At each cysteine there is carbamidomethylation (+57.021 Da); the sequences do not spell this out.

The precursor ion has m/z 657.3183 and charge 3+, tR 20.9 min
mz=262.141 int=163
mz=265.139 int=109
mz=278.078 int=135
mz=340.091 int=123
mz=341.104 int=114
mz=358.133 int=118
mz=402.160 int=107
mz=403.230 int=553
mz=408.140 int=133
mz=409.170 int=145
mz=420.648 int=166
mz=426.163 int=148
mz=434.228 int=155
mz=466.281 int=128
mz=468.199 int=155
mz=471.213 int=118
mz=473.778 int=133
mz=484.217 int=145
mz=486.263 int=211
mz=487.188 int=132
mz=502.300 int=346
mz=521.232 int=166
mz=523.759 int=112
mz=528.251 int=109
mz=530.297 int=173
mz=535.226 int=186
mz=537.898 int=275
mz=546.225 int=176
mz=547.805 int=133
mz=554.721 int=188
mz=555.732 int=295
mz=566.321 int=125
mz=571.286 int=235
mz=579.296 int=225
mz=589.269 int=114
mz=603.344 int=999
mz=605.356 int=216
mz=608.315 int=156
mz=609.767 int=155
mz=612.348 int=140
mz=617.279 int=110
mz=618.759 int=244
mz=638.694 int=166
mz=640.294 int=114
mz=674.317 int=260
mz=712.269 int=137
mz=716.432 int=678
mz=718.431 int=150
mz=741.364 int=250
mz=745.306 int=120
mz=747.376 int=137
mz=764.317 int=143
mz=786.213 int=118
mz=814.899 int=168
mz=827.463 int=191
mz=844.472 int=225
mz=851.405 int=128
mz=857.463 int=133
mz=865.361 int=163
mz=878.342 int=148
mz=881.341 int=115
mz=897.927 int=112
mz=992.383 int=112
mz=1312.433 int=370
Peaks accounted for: 403.230 (y5), 502.300 (y6 +V), 603.344 (y7 +T), 716.432 (y8 +I), 844.472 (y9 +Q), 358.133 (b3 +ENN), 471.213 (b4 +L), 878.342 (b7 +EYD), 827.463 (y9-NH3), 741.364 (y14-H2O 2+), 341.104 (b3-NH3), 745.306 (b6-H2O), 408.140 (internal-EYD), 426.163 (internal-YDF)
Peptide call: ENNLEYDFTQITVGAGAK
Estimated probability: 0.90
Modified residues: none; Elemental formula: C86H132N22O31; Share of listed intensity explained: 34%; Precursor neutral mass: 1968.933 Da

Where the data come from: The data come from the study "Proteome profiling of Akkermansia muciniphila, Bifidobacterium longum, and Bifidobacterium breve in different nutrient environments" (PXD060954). Source species: Akkermansia muciniphila ATCC BAA-835. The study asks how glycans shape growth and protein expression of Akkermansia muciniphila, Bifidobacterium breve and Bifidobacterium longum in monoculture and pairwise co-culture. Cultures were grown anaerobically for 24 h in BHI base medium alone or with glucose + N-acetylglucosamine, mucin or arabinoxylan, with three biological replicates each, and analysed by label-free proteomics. Recorded for this sample: strain: ATCC BAA-835; treatment: monoculture; medium: BHI base medium; material: cell pellet; time: 24 h. Enzyme used for proteolysis: trypsin. Note that the instrument was timsTOF Pro.